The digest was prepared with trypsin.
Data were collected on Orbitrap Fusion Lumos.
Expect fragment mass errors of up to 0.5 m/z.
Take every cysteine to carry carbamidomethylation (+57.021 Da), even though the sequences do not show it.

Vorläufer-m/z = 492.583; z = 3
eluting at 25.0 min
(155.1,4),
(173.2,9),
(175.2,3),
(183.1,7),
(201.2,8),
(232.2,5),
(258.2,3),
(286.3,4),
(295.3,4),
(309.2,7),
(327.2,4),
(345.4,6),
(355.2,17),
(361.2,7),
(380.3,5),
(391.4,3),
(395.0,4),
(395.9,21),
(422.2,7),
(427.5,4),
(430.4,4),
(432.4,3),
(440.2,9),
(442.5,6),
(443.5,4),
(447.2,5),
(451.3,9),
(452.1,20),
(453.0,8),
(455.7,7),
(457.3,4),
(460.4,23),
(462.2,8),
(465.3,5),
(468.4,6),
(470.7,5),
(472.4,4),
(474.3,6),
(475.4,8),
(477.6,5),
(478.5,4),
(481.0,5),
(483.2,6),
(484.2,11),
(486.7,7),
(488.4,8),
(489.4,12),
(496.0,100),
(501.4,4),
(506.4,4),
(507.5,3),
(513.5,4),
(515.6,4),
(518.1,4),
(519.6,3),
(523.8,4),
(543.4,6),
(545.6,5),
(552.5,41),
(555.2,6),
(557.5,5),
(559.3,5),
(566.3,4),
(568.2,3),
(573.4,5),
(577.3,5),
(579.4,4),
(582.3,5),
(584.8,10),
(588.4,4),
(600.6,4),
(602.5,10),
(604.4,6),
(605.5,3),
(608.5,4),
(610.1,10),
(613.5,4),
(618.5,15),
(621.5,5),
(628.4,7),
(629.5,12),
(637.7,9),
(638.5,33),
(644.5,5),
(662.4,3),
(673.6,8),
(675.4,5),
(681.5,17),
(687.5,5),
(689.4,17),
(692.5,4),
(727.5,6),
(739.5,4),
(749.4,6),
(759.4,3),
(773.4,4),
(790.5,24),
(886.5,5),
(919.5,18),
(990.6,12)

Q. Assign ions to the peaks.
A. y1 +R = 175.2; y2 +G = 232.2; y3 +E = 361.2; y4 +K = 489.4; y5 +L = 602.5; y6 +S = 689.4; y7 +T = 790.5; y7^2+ = 395.9; y8 +E = 919.5; y8^2+ = 460.4; y9 +A = 990.6; y9^2+ = 496.0; y10^2+ +I = 552.5; y11^2+ +D = 610.1; y12^2+ +G = 638.5; b2 +EA = 201.2; b3 +G = 258.2; y8-H2O^2+ = 451.3; y12-H2O^2+ = 629.5; b2-H2O = 183.1; b4-H2O = 355.2; a2 = 173.2

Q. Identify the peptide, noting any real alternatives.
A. EAGDIAETSLKEGR, probability 99%

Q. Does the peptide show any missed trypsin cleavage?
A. 1 altogether: after K11.